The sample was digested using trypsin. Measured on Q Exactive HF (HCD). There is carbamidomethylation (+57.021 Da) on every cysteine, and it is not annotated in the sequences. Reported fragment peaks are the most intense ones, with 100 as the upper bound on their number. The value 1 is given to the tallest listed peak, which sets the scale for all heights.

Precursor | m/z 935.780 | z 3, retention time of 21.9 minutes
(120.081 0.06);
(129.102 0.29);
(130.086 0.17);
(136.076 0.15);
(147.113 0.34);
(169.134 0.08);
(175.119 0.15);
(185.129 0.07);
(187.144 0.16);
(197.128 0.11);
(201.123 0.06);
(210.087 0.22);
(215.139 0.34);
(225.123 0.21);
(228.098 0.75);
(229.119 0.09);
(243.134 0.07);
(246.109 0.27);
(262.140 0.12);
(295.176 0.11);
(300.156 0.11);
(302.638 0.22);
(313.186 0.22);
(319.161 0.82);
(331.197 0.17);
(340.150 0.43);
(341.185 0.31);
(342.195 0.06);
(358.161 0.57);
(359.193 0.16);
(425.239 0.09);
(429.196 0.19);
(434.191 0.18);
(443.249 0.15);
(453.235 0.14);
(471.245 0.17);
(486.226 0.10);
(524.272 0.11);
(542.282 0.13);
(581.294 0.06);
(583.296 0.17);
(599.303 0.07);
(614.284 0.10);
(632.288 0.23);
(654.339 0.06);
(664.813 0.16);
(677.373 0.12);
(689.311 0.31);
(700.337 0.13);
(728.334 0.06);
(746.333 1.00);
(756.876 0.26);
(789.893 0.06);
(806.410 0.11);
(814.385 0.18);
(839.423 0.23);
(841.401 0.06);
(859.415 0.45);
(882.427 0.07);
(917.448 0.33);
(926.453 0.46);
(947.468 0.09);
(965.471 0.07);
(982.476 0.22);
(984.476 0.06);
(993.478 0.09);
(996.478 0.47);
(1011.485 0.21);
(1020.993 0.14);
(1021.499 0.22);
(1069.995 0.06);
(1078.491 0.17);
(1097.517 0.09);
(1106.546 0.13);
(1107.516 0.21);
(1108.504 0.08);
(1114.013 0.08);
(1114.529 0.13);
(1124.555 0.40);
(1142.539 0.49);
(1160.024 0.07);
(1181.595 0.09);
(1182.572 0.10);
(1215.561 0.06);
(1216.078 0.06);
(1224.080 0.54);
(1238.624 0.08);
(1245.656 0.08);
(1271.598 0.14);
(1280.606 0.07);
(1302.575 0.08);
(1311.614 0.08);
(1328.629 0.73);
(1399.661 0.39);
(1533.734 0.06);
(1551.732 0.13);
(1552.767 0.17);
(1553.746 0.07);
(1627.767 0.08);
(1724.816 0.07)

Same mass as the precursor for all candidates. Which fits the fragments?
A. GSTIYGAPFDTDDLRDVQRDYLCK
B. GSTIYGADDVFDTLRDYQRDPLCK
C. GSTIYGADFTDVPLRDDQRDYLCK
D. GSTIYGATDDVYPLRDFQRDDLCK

Answer: C
b and y ions matched: 10 for A, 9 for B, 15 for C and 9 for D.

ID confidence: confident
Fragment matches: y1 147.113; y4 583.296; y7 982.476; y8 1097.517; y12 2+ 789.893; y13 2+ 839.423; y15 2+ 947.468; y16 2+ 1020.993; y17 2+ 1078.491; y18 2+ 1114.013; y19 2+ 1142.539; y20 2+ 1224.080; y21 2+ 1280.606; b3 246.109; b4 359.193; y1-H2O 129.102; y1-NH3 130.086; y17-NH3 2+ 1069.995; y20-NH3 2+ 1215.561; y21-H2O 2+ 1271.598; b3-H2O 228.098; b4-H2O 341.185; a4 331.197; int. DVPL 425.239; immonium F 120.081; immonium Y 136.076; y16 2+ M+1 1021.499
Probable co-eluting peptide: ELDLAGFQHLGGPTDGDK/2 at m/z 935.46, with b2 243.134; y2 262.140; y3 319.161; b3 358.161; y4 434.191; b4 471.245; b5 542.282; b6 599.303; y6 632.288; y7 689.311; y8 746.333; y9 859.415; y10 996.478; b9 1011.485; b11 1181.595; b12 1238.624; y13 1328.629; y14 1399.661; y16 1627.767